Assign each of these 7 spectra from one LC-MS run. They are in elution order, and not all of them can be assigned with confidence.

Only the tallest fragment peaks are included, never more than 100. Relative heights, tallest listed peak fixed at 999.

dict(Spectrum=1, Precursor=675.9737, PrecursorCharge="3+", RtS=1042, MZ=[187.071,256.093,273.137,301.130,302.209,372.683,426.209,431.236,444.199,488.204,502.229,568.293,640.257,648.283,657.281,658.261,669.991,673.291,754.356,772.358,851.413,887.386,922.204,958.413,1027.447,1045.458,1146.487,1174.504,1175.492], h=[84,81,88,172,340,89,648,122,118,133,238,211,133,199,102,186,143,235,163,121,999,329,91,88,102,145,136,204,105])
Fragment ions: 431.24 = y4 | 568.29 = y5 | 754.36 = y7 | 851.41 = y8 | 426.21 = y8^2 | 502.23 = b4 | 673.29 = b6 | 772.36 = b7 | 887.39 = b8 | 444.20 = b8^2 | 958.41 = b9 | 1045.46 = b10 | 1174.50 = b11 | 1027.45 = b10-18 | 187.07 = int DA
Peptide call: TREN(deam)GNVDASEPGEHQGAR selected as M+1
How sure: highly likely, 85%
Not ruled out: TRENGN(deam)VDASEPGEHQGAR selected as M+1 [less likely, 5%]
Chemical formula: C79H125N29O34
Observed mass: 2024.899 Da (M+1 peak)
Stretches of unproven order: T1-N4, G5-N6, G13-E14, Q16-R19

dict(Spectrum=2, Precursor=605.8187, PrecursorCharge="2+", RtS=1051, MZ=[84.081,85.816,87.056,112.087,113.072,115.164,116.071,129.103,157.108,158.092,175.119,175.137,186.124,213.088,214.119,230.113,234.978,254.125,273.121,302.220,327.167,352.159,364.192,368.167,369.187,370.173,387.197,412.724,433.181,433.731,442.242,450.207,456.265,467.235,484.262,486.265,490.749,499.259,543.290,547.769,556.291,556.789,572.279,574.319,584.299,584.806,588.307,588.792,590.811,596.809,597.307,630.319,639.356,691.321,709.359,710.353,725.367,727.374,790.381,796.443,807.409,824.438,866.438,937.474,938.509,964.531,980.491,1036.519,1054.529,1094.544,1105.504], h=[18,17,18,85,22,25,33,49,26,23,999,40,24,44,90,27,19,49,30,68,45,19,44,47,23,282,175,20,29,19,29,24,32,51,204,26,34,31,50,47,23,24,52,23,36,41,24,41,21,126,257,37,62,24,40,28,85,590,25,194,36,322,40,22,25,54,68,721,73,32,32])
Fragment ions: 175.12 = y1 | 387.20 = y3 | 486.27 = y4 | 543.29 = y5 | 630.32 = y6 | 727.37 = y7 | 364.19 = y7^2 | 442.24 = y8^2 | 499.26 = y9^2 | 556.29 = y10^2 | 214.12 = b2 | 484.26 = b4 | 725.37 = b7 | 824.44 = b8 | 412.72 = b8^2 | 1036.52 = b10 | 157.11 = y1-18 | 158.09 = y1-17 | 273.12 = y2-17 | 369.19 = y3-18 | 370.17 = y3-17 | 709.36 = y7-18 | 710.35 = y7-17 | 866.44 = y8-17 | 433.73 = y8-17^2 | 980.49 = y9-17 | 490.75 = y9-17^2 | 1094.54 = y10-17 | 547.77 = y10-17^2 | 467.24 = b4-17 | 807.41 = b8-17 | 186.12 = a2 | 456.27 = a4 | 796.44 = a8 | 596.81 = p-18^2 | 597.31 = p-17^2 | 213.09 = int PD | 87.06 = immonium N | 112.09 = immonium R-17 | 556.79 = y10^2 M+1
Peptide call: VNNRPSGVPDR
How sure: more likely than not, 75%
Not ruled out: none found
Observed mass: 1209.623 Da

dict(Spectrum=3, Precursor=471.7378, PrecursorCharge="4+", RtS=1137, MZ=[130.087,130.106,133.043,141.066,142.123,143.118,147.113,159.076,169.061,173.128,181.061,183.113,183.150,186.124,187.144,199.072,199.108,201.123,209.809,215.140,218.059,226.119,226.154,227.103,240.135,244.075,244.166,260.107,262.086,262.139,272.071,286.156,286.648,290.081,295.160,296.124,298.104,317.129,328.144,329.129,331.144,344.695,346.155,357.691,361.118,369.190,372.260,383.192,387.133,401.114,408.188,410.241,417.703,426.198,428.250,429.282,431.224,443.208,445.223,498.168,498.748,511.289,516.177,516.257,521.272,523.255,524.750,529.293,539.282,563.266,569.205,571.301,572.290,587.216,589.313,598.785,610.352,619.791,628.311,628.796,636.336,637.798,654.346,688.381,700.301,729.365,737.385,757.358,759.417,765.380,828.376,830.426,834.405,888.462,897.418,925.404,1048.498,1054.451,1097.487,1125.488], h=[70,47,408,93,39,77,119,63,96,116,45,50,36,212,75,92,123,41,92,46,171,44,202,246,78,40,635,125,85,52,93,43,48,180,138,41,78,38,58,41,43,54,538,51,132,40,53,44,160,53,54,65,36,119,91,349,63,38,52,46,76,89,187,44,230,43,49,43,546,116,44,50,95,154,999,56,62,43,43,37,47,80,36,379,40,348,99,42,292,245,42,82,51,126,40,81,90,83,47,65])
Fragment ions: 147.11 = y1 | 244.17 = y2 | 372.26 = y3 | 429.28 = y4 | 589.31 = y5 | 295.16 = y5^2 | 688.38 = y6 | 344.70 = y6^2 | 759.42 = y7 | 888.46 = y8 | 1048.50 = y9 | 524.75 = y9^2 | 637.80 = y11^2 | 201.12 = b2 | 610.35 = b6 | 498.75 = b9^2 | 563.27 = b10^2 | 598.79 = b11^2 | 130.09 = y1-17 | 226.15 = y2-18 | 572.29 = y5-17 | 286.65 = y5-17^2 | 628.80 = y11-18^2 | 183.11 = b2-18 | 240.14 = b3-18 | 173.13 = a2 | 317.13 = int VC(cam)G | 331.14 = int AVC(cam) | 346.16 = int C(cam)GK | 361.12 = int C(cam)EA | 387.13 = int PEC(cam) | 410.24 = int GE(-h2o)KL | 443.21 = int C(cam)GKP | 445.22 = int VC(cam)GK | 516.18 = int PEC(cam)E | 587.22 = int PEC(cam)EA | 133.04 = immonium C(cam)
Peptide call: VTGE(-h2o)KLPEC(cam)EAVC(cam)GKPK
How sure: about even, 45%
Not ruled out: VT(-h2o)GEKLPEC(cam)EAVC(cam)GKPK [less likely, 30%]; VTGEKLPE(-h2o)C(cam)EAVC(cam)GKPK [less likely, 10%]
Positional isomers that this scan does not fully resolve.
Observed mass: 1882.922 Da

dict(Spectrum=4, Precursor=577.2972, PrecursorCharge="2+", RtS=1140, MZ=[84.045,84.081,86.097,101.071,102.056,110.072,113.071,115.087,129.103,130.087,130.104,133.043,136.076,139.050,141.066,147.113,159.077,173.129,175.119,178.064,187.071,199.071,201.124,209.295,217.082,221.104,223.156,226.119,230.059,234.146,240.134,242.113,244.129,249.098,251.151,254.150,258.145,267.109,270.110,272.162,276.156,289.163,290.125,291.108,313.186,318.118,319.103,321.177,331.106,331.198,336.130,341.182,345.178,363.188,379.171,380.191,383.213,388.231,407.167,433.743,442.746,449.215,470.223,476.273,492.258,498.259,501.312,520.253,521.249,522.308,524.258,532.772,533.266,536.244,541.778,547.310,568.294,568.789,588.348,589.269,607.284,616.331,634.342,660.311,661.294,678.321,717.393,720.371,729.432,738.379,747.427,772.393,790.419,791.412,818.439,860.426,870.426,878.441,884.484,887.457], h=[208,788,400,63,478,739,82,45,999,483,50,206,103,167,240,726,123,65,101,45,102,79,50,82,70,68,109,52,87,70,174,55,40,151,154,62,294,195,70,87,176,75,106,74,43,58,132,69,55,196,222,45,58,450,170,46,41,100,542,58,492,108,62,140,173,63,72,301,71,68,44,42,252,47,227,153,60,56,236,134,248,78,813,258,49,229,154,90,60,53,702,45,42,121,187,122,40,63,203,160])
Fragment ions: 147.11 = y1 | 276.16 = y2 | 363.19 = y3 | 476.27 = y4 | 547.31 = y5 | 634.34 = y6 | 747.43 = y7 | 884.48 = y8 | 442.75 = y8^2 | 498.26 = y9^2 | 541.78 = y10^2 | 159.08 = b2 | 270.11 = b3 | 407.17 = b4 | 520.25 = b5 | 607.28 = b6 | 678.32 = b7 | 791.41 = b8 | 878.44 = b9 | 129.10 = y1-18 | 130.09 = y1-17 | 258.15 = y2-18 | 345.18 = y3-18 | 616.33 = y6-18 | 433.74 = y8-18^2 | 532.77 = y10-18^2 | 533.27 = y10-17^2 | 141.07 = b2-18 | 589.27 = b6-18 | 660.31 = b7-18 | 860.43 = b9-18 | 242.11 = a3 | 379.17 = a4 | 492.26 = a5 | 568.29 = p-18^2 | 568.79 = p-17^2 | 173.13 = int LS-28 | 199.07 = int SE(-h2o) | 201.12 = int LS | 217.08 = int SE | 221.10 = int E(-h2o)H-28 | 223.16 = int HL-28 | 249.10 = int E(-h2o)H | 251.15 = int HL | 254.15 = int LSA-18 | 272.16 = int LSA | 318.12 = int SE(-h2o)H-18 | 336.13 = int SE(-h2o)H | 449.22 = int SE(-h2o)HL | 84.05 = immonium E-18 | 84.08 = immonium K-17 | 86.10 = immonium L/I | 102.06 = immonium E | 110.07 = immonium H | 130.10 = y1-18 M+1
Peptide call: ASE(-h2o)HLSALSEK
How sure: more likely than not, 80%
Not ruled out: AS(-h2o)EHLSALSEK [less likely, 10%]
Positional isomers that this scan does not fully resolve.
Protein: Apolipoprotein A-I (APOA1, A0A452S0P0)
Observed mass: 1152.580 Da

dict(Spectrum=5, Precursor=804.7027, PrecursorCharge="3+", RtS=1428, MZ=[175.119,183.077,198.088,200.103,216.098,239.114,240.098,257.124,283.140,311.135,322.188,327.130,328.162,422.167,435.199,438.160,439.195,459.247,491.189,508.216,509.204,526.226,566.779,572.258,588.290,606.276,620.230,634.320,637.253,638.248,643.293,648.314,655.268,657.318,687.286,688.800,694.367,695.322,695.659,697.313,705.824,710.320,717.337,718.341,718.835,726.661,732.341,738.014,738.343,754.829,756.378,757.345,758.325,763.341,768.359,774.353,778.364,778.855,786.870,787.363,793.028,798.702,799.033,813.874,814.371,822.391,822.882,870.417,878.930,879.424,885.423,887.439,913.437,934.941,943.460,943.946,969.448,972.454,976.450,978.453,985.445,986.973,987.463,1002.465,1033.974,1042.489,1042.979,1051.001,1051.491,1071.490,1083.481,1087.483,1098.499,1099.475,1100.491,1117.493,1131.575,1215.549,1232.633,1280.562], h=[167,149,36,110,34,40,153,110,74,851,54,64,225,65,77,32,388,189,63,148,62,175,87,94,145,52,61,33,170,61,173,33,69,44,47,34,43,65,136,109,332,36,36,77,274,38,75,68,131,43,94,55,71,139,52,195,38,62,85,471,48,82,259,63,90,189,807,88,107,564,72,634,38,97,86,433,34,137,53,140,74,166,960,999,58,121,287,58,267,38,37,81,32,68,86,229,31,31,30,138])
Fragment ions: 175.12 = y1 | 322.19 = y2 | 459.25 = y3 | 588.29 = y4 | 717.34 = y5 | 774.35 = y6 | 887.44 = y7 | 1002.47 = y8 | 1099.48 = y9 | 778.36 = y12^2 | 813.87 = y13^2 | 870.42 = y14^2 | 934.94 = y15^2 | 978.45 = y16^2 | 1042.49 = y17^2 | 695.32 = y17^3 | 738.01 = y18^3 | 657.32 = b11^2 | 705.82 = b12^2 | 763.34 = b13^2 | 985.45 = y8-17 | 969.45 = y16-18^2 | 1033.97 = y17-17^2 | 183.08 = b2-18 | 311.14 = b3-18 | 439.20 = b4-18 | 526.23 = b5-18 | 655.27 = b6-18 | 768.36 = b7-18 | 976.45 = b9-18 | 566.78 = b10-18^2 | 648.31 = b11-18^2 | 697.31 = b12-17^2 | 754.83 = b13-17^2 | 798.70 = p-18^3 | 799.03 = p-17^3 | 198.09 = int QS-18 | 200.10 = int AQ | 216.10 = int QS | 257.12 = int QQ | 328.16 = int AQQ | 695.66 = y17^3 M+1 | 738.34 = y18^3 M+1 | 814.37 = y13^2 M+1
Peptide call: EAQQSEIAHRYN(-nh3)DLGEEHFR
How sure: about even, 55%
Not ruled out: EAQQ(-nh3)SEIAHRYNDLGEEHFR [less likely, 15%]
Positional isomers that this scan does not fully resolve.
Observed mass: 2411.086 Da

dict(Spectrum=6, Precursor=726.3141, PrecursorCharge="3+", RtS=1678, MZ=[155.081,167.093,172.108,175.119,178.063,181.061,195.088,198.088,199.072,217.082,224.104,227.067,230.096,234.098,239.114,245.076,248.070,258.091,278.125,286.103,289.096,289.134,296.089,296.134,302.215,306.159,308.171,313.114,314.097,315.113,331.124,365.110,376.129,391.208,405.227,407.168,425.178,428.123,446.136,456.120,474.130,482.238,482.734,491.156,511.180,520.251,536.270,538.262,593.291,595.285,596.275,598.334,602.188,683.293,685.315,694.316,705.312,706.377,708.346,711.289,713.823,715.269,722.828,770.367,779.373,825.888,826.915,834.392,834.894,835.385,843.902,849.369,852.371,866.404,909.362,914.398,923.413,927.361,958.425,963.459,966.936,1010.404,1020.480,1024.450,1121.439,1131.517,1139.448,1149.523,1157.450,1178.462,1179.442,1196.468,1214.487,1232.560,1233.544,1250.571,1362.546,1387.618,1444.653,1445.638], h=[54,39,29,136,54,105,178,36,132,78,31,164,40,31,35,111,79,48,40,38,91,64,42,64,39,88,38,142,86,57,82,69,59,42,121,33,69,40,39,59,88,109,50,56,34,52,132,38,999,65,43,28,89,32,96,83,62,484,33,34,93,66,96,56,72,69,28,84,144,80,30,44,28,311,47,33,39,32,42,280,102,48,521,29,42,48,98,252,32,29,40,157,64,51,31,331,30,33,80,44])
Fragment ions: 175.12 = y1 | 306.16 = y2 | 405.23 = y3 | 536.27 = y4 | 593.29 = y5 | 706.38 = y6 | 866.40 = y7 | 963.46 = y8 | 482.24 = y8^2 | 1020.48 = y9 | 1149.52 = y10 | 1250.57 = y11 | 1387.62 = y12 | 694.32 = y12^2 | 1444.65 = y13 | 722.83 = y13^2 | 779.37 = y14^2 | 923.41 = y16^2 | 966.94 = y17^2 | 1024.45 = y18^2 | 245.08 = b2 | 927.36 = b8 | 1157.45 = b10 | 1214.49 = b11 | 289.13 = y2-17 | 849.37 = y7-17 | 1131.52 = y10-18 | 1232.56 = y11-18 | 1233.54 = y11-17 | 685.32 = y12-18^2 | 713.82 = y13-18^2 | 770.37 = y14-18^2 | 834.39 = y15-18^2 | 834.89 = y15-17^2 | 914.40 = y16-18^2 | 958.43 = y17-17^2 | 227.07 = b2-18 | 314.10 = b3-18 | 474.13 = b4-18 | 602.19 = b5-18 | 715.27 = b6-18 | 909.36 = b8-18 | 1010.40 = b9-18 | 1139.45 = b10-18 | 1196.47 = b11-18 | 217.08 = a2 | 155.08 = int GP | 167.09 = int GH-28 | 195.09 = int GH | 230.10 = int PC(cam)-28 | 239.11 = int HT | 248.07 = int SC(cam) | 258.09 = int PC(cam) | 278.13 = int GHT-18 | 289.10 = int C(cam)Q | 296.13 = int GHT | 308.17 = int LGH | 315.11 = int GPC(cam) | 376.13 = int SC(cam)Q | 425.18 = int GHTE | 491.16 = int DSC(cam)Q
Peptide call: EDSC(cam)QLGHTEGPC(cam)LGMVMR
How sure: more likely than not, 75%
Not ruled out: none found
Observed mass: 2175.920 Da

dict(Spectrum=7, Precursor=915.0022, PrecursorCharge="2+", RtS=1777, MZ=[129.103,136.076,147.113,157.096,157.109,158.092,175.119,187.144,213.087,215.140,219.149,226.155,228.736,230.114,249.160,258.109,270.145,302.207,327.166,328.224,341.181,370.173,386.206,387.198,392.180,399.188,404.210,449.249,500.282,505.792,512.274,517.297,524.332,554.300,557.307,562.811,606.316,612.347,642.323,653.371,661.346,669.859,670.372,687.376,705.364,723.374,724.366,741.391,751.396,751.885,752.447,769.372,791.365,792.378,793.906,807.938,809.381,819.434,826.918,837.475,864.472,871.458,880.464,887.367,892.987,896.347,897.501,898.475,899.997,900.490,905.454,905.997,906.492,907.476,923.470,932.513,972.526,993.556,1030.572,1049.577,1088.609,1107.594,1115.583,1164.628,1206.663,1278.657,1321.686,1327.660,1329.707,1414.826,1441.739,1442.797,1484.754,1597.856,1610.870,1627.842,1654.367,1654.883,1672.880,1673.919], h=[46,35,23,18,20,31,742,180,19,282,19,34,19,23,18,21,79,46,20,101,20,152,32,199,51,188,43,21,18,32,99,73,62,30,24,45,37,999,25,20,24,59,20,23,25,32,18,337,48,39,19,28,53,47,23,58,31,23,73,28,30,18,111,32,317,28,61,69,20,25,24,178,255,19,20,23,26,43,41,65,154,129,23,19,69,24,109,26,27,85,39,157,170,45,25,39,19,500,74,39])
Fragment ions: 175.12 = y1 | 387.20 = y3 | 500.28 = y4 | 557.31 = y5 | 741.39 = y7 | 897.50 = y8 | 449.25 = y8^2 | 505.79 = y9^2 | 562.81 = y10^2 | 612.35 = y11^2 | 669.86 = y12^2 | 751.40 = y13^2 | 807.94 = y14^2 | 864.47 = y15^2 | 215.14 = b2 | 328.22 = b3 | 606.32 = b5 | 819.43 = b7 | 932.51 = b8 | 1088.61 = b9 | 1329.71 = b12 | 1442.80 = b13 | 1654.88 = b15 | 157.11 = y1-18 | 158.09 = y1-17 | 370.17 = y3-17 | 723.37 = y7-18 | 724.37 = y7-17 | 880.46 = y8-17 | 993.56 = y9-17 | 1107.59 = y10-17 | 554.30 = y10-17^2 | 1206.66 = y11-17 | 1321.69 = y12-17 | 661.35 = y12-17^2 | 1484.75 = y13-17 | 1597.86 = y14-17 | 687.38 = b6-18 | 187.14 = a2 | 906.00 = p-18^2 | 906.49 = p-17^2 | 213.09 = int PD | 392.18 = int IYD | 136.08 = immonium Y
Peptide call: TLIYDVNLRPSGIPDR
How sure: more likely than not, 75%
Not ruled out: none found
Observed mass: 1827.990 Da

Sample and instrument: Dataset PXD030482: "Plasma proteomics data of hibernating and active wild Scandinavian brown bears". The sample under study is from Ursus arctos arctos. The sample: material: blood plasma (EDTA); extract: 50K MWCO filter permeate. Digestion was done with trypsin. The spectra come from Q Exactive HF, and fragmentation was by HCD.